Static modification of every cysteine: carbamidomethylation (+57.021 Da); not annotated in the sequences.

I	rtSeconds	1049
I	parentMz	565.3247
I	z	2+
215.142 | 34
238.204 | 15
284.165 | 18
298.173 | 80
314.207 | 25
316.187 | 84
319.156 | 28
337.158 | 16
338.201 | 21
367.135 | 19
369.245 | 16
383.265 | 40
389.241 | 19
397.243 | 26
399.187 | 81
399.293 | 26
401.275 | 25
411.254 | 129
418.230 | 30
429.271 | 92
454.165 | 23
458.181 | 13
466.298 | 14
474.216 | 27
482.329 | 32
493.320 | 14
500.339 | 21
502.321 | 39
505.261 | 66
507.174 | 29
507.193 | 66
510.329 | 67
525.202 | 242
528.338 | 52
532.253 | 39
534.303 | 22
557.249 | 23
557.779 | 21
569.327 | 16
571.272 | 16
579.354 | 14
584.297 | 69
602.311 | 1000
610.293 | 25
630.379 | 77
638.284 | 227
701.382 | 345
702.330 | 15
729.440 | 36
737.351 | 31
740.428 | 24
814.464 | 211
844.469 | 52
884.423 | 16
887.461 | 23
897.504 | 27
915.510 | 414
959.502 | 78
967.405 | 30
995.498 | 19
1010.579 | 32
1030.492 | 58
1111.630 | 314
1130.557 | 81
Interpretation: TLTLVPSVDGK (very strong)
Chemical formula: C50H88N12O17; Calculated mass: 1128.6390 Da; Precursor mass error: -3.7 ppm; Matched intensity: 60%; Bond coverage: 7 of 10; From protein: Aminoglycoside phosphotransferase domain-containing protein (Amuc_0030, B2UL88); Taxon: Akkermansia muciniphila; Precursor neutral mass: 1128.635 Da; Order not shown by the fragments: T1-L2, D9-K11
Annotation:
| m/z | ion |
|---|---|
| 319.16 | y3 |
| 418.23 | y4 |
| 505.26 | y5 |
| 602.31 | y6 |
| 701.38 | y7 |
| 814.46 | y8 |
| 915.51 | y9 |
| 215.14 | b2 |
| 316.19 | b3 |
| 429.27 | b4 |
| 528.34 | b5 |
| 584.30 | y6-H2O |
| 897.50 | y9-H2O |
| 1010.58 | y10-H2O |
| 298.17 | b3-H2O |
| 411.25 | b4-H2O |
| 510.33 | b5-H2O |
| 401.28 | a4 |
| 314.21 | TLV internal |
| 397.24 | LVPS internal |
| 399.19 | PSVD internal |

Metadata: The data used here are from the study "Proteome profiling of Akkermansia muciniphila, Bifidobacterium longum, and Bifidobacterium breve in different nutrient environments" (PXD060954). The sample under study is from Akkermansia muciniphila ATCC BAA-835. Sample conditions: strain: ATCC BAA-835; treatment: monoculture; medium: BHI base medium; material: cell pellet; time: 24 h. enzyme=trypsin. Instrument: timsTOF Pro.